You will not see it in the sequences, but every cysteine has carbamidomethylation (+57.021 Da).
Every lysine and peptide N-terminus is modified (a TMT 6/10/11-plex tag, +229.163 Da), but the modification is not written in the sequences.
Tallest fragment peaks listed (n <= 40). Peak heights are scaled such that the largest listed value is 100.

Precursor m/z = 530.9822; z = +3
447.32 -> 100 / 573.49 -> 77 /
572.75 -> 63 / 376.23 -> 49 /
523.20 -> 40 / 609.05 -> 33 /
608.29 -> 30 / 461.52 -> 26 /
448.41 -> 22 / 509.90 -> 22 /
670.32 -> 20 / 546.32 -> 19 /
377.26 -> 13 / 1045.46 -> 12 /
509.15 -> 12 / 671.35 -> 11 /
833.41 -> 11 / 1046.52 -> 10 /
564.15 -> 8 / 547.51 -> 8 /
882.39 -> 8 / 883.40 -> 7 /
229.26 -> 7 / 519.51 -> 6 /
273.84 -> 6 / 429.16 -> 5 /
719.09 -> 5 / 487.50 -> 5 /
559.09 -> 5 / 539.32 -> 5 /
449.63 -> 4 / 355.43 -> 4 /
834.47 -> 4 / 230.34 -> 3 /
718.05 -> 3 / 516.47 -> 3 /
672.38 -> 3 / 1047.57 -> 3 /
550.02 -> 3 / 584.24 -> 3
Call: PIVMPDYVAK
P(correct): 99%
Formula: C69[13C]8H125N13[15N]2O18S | Calculated mass: 1589.9257 Da | Cleavages seen: 6 of 9 | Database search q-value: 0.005 | Source protein: MARVEL domain-containing protein 2 (MARVELD2, Q8N4S9) | Neutral mass: 1589.925 Da | Order taken from the database: P1-V3, P5-D6
Peak annotations:
y2 447.32
b8^2+ 572.75
y1 376.23
b7^2+ 523.20
b9^2+ 608.29
y6^2+ 461.52
y2 13C 448.41
b4 670.32
y3 546.32
y1 13C 377.26
b7 1045.46
b4 13C 671.35
b7 13C 1046.52
y3 13C 547.51
b6 882.39
y3^2+ 273.84
y2-H2O 429.16
b3 539.32

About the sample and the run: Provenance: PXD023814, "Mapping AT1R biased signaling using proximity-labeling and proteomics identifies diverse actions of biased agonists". The origin of the sample is Homo sapiens. The sample: material: cells (streptavidin-enriched proximity-labeled proteins); genotype: doxycycline-inducible AT1R-APEX overexpression; extract: biotin-streptavidin enrichment; method: TMT multiplexed labeling, Orbitrap. Cleaved with trypsin. Fragmentation technique: CID. Fragment masses are of low resolution, good to about 0.5 m/z.